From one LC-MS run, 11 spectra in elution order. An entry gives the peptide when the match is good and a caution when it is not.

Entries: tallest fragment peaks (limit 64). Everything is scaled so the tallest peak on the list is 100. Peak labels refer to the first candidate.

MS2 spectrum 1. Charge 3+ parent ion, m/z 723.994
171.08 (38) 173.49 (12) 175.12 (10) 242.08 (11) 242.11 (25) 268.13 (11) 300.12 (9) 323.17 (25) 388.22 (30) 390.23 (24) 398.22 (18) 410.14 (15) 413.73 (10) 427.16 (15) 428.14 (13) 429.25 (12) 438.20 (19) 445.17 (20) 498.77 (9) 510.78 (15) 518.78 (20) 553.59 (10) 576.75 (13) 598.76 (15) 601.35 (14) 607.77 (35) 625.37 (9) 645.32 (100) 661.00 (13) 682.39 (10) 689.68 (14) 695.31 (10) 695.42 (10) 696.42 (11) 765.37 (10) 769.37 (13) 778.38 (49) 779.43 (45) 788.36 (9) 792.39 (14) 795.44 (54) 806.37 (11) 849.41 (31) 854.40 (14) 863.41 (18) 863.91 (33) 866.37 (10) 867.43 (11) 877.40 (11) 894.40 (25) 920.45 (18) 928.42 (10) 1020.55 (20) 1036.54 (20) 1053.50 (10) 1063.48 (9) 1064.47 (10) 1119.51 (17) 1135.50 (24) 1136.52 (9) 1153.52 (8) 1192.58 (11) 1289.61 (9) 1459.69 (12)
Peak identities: 388.22 y4, 645.32 y7, 323.17 y7++, 792.39 y8, 849.41 y9, 920.45 y10, 778.38 y17++, 863.41 y19++, 445.17 b5, 769.37 y17-H2O++, 854.40 y19-H2O++, 242.08 b3-H2O, 427.16 b5-H2O, 428.14 b5-NH3, 242.11 int(P(+15.99)GA), 268.13 int(P(+15.99)GP), 438.20 int(P(+15.99)GPP(+15.99)G), 863.91 y19++ isotope
Best candidate: GSDGQP(+15.99)GPP(+15.99)GPP(+15.99)GTAGFP(+15.99)GSP(+15.99)GAK - 25%; GSDGQP(+15.99)GPPGP(+15.99)P(+15.99)GTAGFP(+15.99)GSP(+15.99)GAK - 10%
The peaks do not settle the modification site.

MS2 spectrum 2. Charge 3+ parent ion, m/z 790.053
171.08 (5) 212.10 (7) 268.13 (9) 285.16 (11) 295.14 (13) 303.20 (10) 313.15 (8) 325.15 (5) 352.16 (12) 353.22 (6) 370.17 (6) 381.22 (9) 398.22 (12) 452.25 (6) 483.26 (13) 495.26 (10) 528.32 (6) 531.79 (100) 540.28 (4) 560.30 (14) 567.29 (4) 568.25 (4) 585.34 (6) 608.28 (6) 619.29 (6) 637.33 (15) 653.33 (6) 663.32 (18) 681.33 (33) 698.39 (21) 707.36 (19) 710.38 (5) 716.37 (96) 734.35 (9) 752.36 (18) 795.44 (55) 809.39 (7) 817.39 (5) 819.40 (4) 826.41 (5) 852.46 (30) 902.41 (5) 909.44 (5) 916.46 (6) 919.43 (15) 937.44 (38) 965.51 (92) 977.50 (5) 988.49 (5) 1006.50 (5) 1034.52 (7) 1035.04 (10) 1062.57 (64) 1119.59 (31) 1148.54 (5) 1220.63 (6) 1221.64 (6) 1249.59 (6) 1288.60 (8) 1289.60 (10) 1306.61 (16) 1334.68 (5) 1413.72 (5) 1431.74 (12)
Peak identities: 303.20 y3, 528.32 y5, 585.34 y6, 698.39 y7, 795.44 y8, 398.22 y8++, 852.46 y9, 965.51 y10, 483.26 y10++, 1062.57 y11, 531.79 y11++, 1119.59 y12, 560.30 y12++, 1220.63 y13, 1334.68 y15, 1431.74 y16, 716.37 y16++, 1034.52 y23++, 568.25 b7, 681.33 b8, 752.36 b9, 809.39 b10, 937.44 b11, 1148.54 b14, 1249.59 b15, 1306.61 b16, 1413.72 y16-H2O, 707.36 y16-H2O++, 977.50 y22-NH3++, 663.32 b8-H2O, 734.35 b9-H2O, 919.43 b11-H2O, 1288.60 b16-H2O, 653.33 a8, 909.44 a11, 171.08 int(P(+15.99)G), 212.10 int(GGP), 268.13 int(GPP(+15.99)), 285.16 int(QGV), 313.15 int(PGGT), 325.15 int(GGPP(+15.99)), 370.17 int(PGGTG), 381.22 int(PP(+15.99)GI), 452.25 int(PP(+15.99)GIA), 540.28 int(P(+15.99)GIAGQ), 1221.64 y13 isotope, 1289.60 b16-H2O isotope
Best candidate: GEGGPP(+15.99)GIAGQPGGTGPP(+15.99)GPP(+15.99)GPQGVK - 65%

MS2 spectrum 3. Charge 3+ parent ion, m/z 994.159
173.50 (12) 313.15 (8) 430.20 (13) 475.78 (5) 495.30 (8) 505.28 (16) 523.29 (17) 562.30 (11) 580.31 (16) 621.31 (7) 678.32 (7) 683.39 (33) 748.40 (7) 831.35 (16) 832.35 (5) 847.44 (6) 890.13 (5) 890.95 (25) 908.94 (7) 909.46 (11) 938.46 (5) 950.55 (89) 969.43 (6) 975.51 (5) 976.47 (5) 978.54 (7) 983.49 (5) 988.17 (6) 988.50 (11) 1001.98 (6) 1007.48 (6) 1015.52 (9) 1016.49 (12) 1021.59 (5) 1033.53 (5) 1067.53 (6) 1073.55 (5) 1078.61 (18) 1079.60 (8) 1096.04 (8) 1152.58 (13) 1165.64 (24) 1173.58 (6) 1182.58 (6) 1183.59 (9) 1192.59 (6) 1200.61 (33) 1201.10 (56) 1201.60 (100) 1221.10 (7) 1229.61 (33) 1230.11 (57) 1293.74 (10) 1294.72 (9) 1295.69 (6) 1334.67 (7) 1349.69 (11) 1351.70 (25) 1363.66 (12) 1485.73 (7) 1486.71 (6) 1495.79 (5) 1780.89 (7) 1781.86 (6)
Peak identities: no ion series assigned
Best candidate: unknown

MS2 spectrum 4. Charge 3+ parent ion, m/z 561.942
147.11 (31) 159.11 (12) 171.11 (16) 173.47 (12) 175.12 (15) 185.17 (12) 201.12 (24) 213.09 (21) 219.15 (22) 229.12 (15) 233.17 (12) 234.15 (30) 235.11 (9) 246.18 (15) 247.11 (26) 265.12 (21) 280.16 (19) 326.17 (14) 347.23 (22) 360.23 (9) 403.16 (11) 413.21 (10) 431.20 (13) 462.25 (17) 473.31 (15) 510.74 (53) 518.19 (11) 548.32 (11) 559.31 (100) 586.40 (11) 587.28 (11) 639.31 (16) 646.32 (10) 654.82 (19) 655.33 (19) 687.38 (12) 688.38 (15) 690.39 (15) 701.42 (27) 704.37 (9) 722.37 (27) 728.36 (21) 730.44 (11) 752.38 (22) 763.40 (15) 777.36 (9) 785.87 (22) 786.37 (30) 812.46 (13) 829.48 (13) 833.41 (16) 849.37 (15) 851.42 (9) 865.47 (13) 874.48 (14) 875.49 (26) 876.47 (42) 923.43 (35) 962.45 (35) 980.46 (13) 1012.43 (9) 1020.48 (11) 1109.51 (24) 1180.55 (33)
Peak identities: 147.11 y1, 234.15 y2, 347.23 y3, 559.31 y5, 280.16 y5++, 722.37 y6, 851.42 y7, 980.46 y8, 1109.51 y9, 1180.55 y10, 654.82 y11++, 728.36 y12++, 785.87 y13++, 229.12 b2, 704.37 b6, 833.41 b7, 962.45 b8, 777.36 y13-NH3++, 201.12 a2, 326.17 int(PDL), 413.21 int(PDLS), 655.33 y11++ isotope, 786.37 y13++ isotope
Best candidate: LN(+0.98)FKAEEEYPDLSK - 99%
Monoisotopic mass: 1682.8039 Da | Species: Sus scrofa

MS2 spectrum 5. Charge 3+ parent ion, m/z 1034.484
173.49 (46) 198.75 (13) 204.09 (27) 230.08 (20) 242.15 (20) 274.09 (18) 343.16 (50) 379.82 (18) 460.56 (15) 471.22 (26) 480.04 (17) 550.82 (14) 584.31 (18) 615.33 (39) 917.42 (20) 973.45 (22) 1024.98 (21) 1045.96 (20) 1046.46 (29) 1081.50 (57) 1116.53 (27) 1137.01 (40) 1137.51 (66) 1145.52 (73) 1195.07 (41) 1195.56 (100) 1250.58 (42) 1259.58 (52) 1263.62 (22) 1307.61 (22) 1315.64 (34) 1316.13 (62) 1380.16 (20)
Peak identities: 917.42 y15++, 1045.96 y17++, 1081.50 y18++, 1145.52 y19++, 1195.07 y20++, 1259.58 y21++, 1316.13 y22++, 1380.16 y23++, 230.08 b2, 343.16 b3, 471.22 b4, 584.31 b5, 1137.01 y19-NH3++, 1250.58 y21-H2O++, 1307.61 y22-NH3++, 242.15 int(LQ), 1046.46 y17++ isotope, 1137.51 y19-NH3++ isotope, 1195.56 y20++ isotope
Best candidate: NDLQLQ(+0.98)VQAEQDNLNDAEERC(+58.01)DQLIK - 80%; NDLQLQVQ(+0.98)AEQDNLNDAEERC(+58.01)DQLIK - 5%
The peaks do not settle the modification site.

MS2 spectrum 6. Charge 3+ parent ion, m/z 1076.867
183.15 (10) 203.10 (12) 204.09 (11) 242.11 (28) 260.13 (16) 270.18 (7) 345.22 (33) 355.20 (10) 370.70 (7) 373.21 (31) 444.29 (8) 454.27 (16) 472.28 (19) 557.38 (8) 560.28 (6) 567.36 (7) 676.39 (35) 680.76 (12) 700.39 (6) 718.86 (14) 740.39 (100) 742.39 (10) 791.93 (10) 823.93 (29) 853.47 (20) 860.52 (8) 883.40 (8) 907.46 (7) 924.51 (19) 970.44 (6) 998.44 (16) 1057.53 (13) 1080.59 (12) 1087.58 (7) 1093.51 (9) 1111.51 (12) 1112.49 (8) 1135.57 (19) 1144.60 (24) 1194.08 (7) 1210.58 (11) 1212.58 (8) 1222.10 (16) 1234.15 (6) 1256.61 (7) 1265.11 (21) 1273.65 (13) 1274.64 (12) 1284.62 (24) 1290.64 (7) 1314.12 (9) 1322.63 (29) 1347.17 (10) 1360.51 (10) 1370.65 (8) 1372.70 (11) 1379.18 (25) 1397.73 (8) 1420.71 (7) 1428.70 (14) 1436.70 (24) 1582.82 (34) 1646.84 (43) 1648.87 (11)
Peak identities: 740.39 y6, 370.70 y6++, 853.47 y7, 924.51 y8, 1087.58 y9, 1144.60 y10, 1273.65 y11, 1436.70 y12, 718.86 y12++, 1646.84 y14, 823.93 y14++, 1057.53 y18++, 1135.57 y20++, 1265.11 y23++, 1322.63 y24++, 1379.18 y25++, 1428.70 y26++, 203.10 b2, 260.13 b3, 373.21 b4, 472.28 b5, 700.39 b7, 676.39 y6-CH4SO, 860.52 y8-CH4SO, 1256.61 y11-NH3, 1372.70 y12-CH4SO, 791.93 y14-CH4SO++, 1212.58 y22-H2O++, 1314.12 y24-NH3++, 1347.17 y25-CH4SO++, 1370.65 y25-NH3++, 242.11 b3-H2O, 355.20 b4-H2O, 454.27 b5-H2O, 567.36 b6-H2O, 1284.62 b25-H2O++, 345.22 a4, 444.29 a5, 270.18 int(GIV), 560.28 int(PIYEG)
Best candidate: TTGIVLDSGDGVTH(+15.99)NVPIYEGYALPHAIM(+15.99)R - 45%; TTGIVLDSGDGVTH(+15.99)NVPIYEGYALP(+15.99)HAIMR - 20%; TTGIVLDSGDGVTH(+15.99)NVPIYEGYALPH(+15.99)AIMR - 5%
The peaks do not settle the modification site.

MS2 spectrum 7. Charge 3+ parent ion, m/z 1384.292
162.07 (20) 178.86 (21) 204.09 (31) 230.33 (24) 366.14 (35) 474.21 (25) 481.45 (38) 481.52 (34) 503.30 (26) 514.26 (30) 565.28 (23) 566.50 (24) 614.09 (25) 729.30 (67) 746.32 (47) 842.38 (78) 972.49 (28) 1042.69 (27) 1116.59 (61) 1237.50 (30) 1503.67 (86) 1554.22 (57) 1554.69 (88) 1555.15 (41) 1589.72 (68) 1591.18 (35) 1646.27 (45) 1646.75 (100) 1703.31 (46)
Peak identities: 503.30 y4, 1116.59 y10, 1503.67 y26++, 1554.22 y27++, 1589.72 y28++, 1646.27 y29++, 474.21 b4, 746.32 b7, 972.49 b9, 729.30 b7-NH3, 842.38 b8-NH3, 1646.75 y29++ isotope
Best candidate: AC(+58.01)LQNSAIIATPEQLQAAYEDGFHQC(+58.01)DAGWLADQTVR with an M+1 precursor - 50%

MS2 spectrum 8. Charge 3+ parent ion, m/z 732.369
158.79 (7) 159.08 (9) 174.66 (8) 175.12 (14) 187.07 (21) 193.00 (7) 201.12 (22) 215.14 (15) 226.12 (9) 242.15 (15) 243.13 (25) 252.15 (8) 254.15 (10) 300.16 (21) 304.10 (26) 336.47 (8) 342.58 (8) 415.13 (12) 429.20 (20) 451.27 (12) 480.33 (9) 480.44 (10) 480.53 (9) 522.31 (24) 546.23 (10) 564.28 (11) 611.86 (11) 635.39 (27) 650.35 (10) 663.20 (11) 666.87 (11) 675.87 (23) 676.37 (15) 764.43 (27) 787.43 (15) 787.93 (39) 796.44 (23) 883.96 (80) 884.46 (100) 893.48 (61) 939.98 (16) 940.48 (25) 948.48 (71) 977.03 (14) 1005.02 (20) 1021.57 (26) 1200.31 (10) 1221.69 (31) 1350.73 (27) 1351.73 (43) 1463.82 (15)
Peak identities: no ion series assigned
Best candidate: not identified

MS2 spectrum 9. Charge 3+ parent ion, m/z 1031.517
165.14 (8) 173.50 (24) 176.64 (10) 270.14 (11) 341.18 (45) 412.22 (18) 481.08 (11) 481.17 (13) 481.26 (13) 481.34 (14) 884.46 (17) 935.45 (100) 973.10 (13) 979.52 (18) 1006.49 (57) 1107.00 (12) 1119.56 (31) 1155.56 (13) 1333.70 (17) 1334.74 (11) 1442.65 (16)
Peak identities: 935.45 y8, 1006.49 y9, 1119.56 y10, 1333.70 y12, 1155.56 y21++, 270.14 b3, 341.18 b4, 412.22 b5, 884.46 b10, 979.52 b11-H2O
Best candidate: (+27.99)-AAVAASGLNTLLEGDGQYTLLAPTNEAFEK - 40%

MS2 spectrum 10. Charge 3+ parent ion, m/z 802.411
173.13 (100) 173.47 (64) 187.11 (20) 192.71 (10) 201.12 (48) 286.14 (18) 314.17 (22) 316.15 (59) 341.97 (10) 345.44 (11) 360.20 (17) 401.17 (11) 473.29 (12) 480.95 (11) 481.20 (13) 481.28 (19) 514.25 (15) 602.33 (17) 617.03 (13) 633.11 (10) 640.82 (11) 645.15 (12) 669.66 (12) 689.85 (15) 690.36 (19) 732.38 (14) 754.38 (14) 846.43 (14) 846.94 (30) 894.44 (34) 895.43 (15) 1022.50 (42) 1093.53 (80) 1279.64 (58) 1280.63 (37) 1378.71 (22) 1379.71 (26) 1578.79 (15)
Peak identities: 360.20 y3, 473.29 y4, 602.33 y5, 894.44 y7, 1022.50 y8, 1093.53 y9, 1279.64 y10, 1378.71 y11, 689.85 y11++, 754.38 y12++, 1578.79 y13, 846.43 y14++, 201.12 b2, 316.15 b3, 173.13 a2, 286.14 int(LDG), 314.17 int(IAE), 401.17 int(DLDG), 1379.71 y11 isotope
Best candidate: SLDLDGIIAEVK(+58.01)AQYEEIANR - 75%

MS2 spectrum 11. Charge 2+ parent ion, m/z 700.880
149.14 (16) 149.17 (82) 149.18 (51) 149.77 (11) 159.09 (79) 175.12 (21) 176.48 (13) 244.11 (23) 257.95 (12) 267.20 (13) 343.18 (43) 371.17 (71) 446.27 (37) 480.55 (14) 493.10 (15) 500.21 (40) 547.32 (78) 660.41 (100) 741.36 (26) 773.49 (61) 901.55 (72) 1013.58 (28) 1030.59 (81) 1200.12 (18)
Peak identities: 175.12 y1, 446.27 y4, 547.32 y5, 660.41 y6, 773.49 y7, 901.55 y8, 1030.59 y9, 371.17 b3, 500.21 b4, 741.36 b6, 1013.58 y9-NH3, 343.18 a3, 244.11 int(GW), 159.09 imm W
Best candidate: (+27.99)-VGWEQLLTSIAR - 90%
Monoisotopic mass: 1399.7460 Da

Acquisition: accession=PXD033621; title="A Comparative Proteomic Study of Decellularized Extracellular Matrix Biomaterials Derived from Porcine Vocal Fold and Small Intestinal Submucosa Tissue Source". Origin (species): Sus scrofa. The study compares the proteomes of decellularized extracellular matrix (dECM) biomaterials from two porcine tissue sources. Native vocal fold tissue, vocal fold dECM, and a commercial small intestinal submucosa dECM were each analysed in six runs. The sample: material: vocal fold; treatment: decellularized. The peptides result from digestion with trypsin. Spectrometer: Orbitrap Fusion.